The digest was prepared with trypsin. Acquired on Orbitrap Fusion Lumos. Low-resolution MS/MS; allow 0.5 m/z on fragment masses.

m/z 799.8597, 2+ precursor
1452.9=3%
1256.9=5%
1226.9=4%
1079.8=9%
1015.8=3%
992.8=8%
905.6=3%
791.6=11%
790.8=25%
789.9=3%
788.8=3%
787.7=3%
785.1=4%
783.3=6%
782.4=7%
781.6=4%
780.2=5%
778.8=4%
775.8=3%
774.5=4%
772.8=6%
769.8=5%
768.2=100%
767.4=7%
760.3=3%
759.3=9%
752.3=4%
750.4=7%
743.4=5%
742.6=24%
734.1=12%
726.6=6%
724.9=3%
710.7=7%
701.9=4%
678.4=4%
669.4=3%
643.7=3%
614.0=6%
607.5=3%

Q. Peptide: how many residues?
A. The peptide is 14 residues long.

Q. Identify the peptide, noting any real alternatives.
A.
1. DQEFSSDM[Oxidation]GSRPVK | very strong

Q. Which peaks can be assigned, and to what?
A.
m/z 790.8: y7
m/z 742.6: y13++
m/z 1079.8: y10
m/z 992.8: y9
m/z 772.8: y7-H2O
m/z 1256.9: b11
m/z 781.6: a7
m/z 1226.9: y11
m/z 607.5: b5
m/z 643.7: y6
m/z 1452.9: b13
m/z 905.6: y8

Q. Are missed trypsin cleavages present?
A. No site was missed.

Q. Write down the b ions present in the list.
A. b5, b11 and b13.

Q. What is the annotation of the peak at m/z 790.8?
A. mz=790.8; ion=y7; description=the last 7 residues (MGSRPVK), charge 1+

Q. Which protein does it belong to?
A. Peptidase M1 leukotriene A4 hydrolase/aminopeptidase C-terminal domain-containing protein (SELMODRAFT_439355, D8R3U3), residues 647 to 660; it is shared, with other genes numbering 3.